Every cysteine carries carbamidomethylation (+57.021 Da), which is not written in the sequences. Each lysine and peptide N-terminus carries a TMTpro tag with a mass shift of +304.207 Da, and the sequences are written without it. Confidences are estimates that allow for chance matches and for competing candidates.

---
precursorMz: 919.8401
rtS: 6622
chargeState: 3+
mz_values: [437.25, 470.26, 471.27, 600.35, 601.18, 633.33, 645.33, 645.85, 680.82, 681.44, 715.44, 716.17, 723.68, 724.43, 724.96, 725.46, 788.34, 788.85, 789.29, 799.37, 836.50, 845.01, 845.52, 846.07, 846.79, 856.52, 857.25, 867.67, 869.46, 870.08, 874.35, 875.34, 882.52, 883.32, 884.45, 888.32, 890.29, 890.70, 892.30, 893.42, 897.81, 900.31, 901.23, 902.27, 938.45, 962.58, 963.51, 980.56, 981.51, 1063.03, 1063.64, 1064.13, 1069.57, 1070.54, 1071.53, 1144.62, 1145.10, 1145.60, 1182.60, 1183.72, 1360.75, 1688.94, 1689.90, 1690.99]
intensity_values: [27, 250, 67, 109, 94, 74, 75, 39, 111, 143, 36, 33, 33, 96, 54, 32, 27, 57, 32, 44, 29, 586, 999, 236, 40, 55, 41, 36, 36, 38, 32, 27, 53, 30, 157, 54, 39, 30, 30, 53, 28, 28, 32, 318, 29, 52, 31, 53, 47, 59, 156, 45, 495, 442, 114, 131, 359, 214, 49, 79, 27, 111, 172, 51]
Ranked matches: {"TLWLLDTAAASQLPPELYPPSVA": 0.90}
Calculated mass: 2756.4961 Da | Bond coverage: 7 of 22 | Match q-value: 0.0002 | Stretches of unproven order: T1-A10, P15-L17, P19-A23
Annotation:
470.26	y(5)
471.27	y(5) 13C
633.33	y(6)
680.82	b(10)^2+
715.44	b(11)-H2O^2+
724.43	b(11)^2+
788.34	b(12)^2+
845.01	b(13)^2+
884.45	b(14)-H2O^2+
893.42	b(14)^2+
1063.03	b(17)^2+
1069.57	y(10)
1145.10	b(18)^2+
1182.60	y(11)
1360.75	b(10)
1688.94	b(13)

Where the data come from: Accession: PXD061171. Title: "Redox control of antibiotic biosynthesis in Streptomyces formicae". The sample was prepared from Streptomyces formicae. Experimental condition: material: whole-cell biomass; medium: SFM agar; time: 5 days growth. Cleaved with trypsin. Acquisition: CID on Orbitrap Eclipse. Low-resolution MS/MS; allow 0.5 m/z on fragment masses.